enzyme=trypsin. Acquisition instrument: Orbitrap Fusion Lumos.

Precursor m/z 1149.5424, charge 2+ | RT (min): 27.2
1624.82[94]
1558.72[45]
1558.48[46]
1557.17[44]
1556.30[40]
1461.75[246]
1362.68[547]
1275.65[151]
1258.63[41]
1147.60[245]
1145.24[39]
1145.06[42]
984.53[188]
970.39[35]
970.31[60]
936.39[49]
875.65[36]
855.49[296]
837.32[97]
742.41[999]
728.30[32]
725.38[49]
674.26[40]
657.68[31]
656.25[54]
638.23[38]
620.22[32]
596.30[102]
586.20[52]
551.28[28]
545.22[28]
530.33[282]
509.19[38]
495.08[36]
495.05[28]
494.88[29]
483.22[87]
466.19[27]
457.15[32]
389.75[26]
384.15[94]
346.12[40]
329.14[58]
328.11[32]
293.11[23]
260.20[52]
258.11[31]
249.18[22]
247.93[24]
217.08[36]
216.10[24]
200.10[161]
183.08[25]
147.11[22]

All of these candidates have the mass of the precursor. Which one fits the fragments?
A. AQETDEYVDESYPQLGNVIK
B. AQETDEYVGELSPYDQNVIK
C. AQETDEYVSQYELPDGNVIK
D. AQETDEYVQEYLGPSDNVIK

Answer: C

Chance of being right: 99%
Labelled peaks:
147.11,y1
183.08,b2-NH3
200.10,b2
216.10,int SQ
217.08,int TD
258.11,int QE
260.20,y2
293.11,int EY
328.11,int ETD-H2O
329.14,b3
346.12,int ETD
384.15,int PDGN
483.22,int PDGNV
530.33,y5
545.22,b5
596.30,int PDGNVI
656.25,b6-H2O
674.26,b6
725.38,y7-NH3
742.41,y7
837.32,b7
855.49,y8
936.39,b8
984.53,y9
1147.60,y10
1258.63,y11-NH3
1275.65,y11
1362.68,y12
1461.75,y13
1624.82,y14